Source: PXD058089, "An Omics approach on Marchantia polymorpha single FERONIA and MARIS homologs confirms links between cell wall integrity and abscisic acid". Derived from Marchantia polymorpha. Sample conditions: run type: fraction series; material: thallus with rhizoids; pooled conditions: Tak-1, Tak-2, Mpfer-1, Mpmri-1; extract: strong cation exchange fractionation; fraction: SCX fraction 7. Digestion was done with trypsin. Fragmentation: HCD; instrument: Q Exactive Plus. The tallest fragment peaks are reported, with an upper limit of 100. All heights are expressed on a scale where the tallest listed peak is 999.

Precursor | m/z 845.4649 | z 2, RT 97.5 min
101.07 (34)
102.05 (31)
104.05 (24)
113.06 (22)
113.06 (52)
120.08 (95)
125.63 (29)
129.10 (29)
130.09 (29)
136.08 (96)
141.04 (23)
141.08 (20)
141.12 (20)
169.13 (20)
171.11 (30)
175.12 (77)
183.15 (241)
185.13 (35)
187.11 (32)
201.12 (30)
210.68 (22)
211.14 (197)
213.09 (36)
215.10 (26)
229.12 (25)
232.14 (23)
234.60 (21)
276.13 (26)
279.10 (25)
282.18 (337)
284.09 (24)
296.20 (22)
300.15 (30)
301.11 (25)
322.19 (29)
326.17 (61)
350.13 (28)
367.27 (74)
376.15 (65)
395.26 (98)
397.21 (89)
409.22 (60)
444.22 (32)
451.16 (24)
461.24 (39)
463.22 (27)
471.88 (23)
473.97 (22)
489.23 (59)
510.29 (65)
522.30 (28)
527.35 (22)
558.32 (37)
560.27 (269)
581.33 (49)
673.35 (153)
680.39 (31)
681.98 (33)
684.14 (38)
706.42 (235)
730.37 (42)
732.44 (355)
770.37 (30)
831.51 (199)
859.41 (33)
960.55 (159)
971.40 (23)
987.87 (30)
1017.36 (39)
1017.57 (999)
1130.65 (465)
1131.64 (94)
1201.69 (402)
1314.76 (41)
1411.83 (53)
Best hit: YDPLALGEVPLLSFR
Probability correct: 99%
Formula: C80H124N18O22 | Monoisotopic mass: 1688.9138 Da | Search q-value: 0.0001
Assignments: imm(E) (102.05), imm(F) (120.08), imm(Y) (136.08), internal LG (171.11), y(1)+ (175.12), internal PL-CO (183.15), internal LA (185.13), internal LS (201.12), internal PL (211.14), internal DP (213.09), internal EV (229.12), b(2)+ (279.10), internal PLA (282.18), internal LGE (300.15), y(2)+ (322.19), internal DPL (326.17), b(3)+ (376.15), internal PLAL (395.26), internal DPLA (397.21), y(3)+ (409.22), a(4)+ (461.24), b(4)+ (489.23), y(4)+ (522.30), internal PLLSF (558.32), b(5)+ (560.27), internal PLALGE (581.33), b(6)+ (673.35), y(13)++ (706.42), b(7)+ (730.37), y(6)+ (732.44), y(7)+ (831.51), b(8)+ (859.41), y(8)+ (960.55), y(9)+ (1017.57), y(10)+ (1130.65), y(11)+ (1201.69), y(12)+ (1314.76), y(13)+ (1411.83)